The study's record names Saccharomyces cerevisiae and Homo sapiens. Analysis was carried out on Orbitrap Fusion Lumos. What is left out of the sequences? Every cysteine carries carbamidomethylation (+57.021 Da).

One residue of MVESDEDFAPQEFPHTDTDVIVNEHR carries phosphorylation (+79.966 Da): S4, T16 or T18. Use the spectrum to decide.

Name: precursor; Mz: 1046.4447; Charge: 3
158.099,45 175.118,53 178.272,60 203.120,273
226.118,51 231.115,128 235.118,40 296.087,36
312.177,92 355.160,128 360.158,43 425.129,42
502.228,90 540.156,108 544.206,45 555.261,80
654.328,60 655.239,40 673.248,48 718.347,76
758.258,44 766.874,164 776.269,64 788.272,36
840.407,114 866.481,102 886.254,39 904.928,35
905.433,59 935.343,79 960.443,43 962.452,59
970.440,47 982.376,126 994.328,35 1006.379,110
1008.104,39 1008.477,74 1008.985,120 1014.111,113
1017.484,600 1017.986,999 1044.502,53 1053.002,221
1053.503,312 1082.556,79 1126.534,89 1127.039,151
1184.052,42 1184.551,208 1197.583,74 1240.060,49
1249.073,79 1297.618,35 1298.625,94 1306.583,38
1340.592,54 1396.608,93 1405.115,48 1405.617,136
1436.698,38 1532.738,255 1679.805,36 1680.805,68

With the modification on S4 there is a fit to y(17)++ at 1017.484, y(18)++ at 1053.002 and y(13) at 1532.738; with it on T16 there is not. Supporting ion data: y(17)++ at 1017.484, y(18)++ at 1053.002 and y(13) at 1532.738. Fit: S4, not T18. MVES(+79.97)DEDFAPQEFPHTDTDVIVNEHR, modified at S4.

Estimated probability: 99%
Labelled peaks:
1017.986 y(17)++ isotope
1017.484 y(17)++
1053.503 y(18)++ isotope
203.120 a(2)
1532.738 y(13)
1053.002 y(18)++
766.874 y(13)++
1127.039 y(19)++ isotope
231.115 b(2)
355.160 int. PQE
1008.985 y(17)-H2O++ isotope
840.407 y(14)++
1006.379 b(9)-H3PO4
866.481 y(7)
1298.625 y(11)
312.177 y(2)
502.228 int. PQEF
1126.534 y(19)++
555.261 y(4)
935.343 b(8)-H3PO4
1082.556 y(9)
718.347 y(12)++
1197.583 y(10)
1008.477 y(17)-H2O++
1680.805 y(14) isotope
654.328 y(5)
905.433 y(15)++ isotope
175.118 y(1)
226.118 int. PQ
1240.060 y(21)-NH3++
673.248 b(6)-H3PO4
544.206 b(5)-H3PO4
960.443 y(16)-NH3++
360.158 b(3)
1184.052 y(20)++
235.118 int. PH
886.254 b(7)
788.272 b(7)-H3PO4
1679.805 y(14)
904.928 y(15)++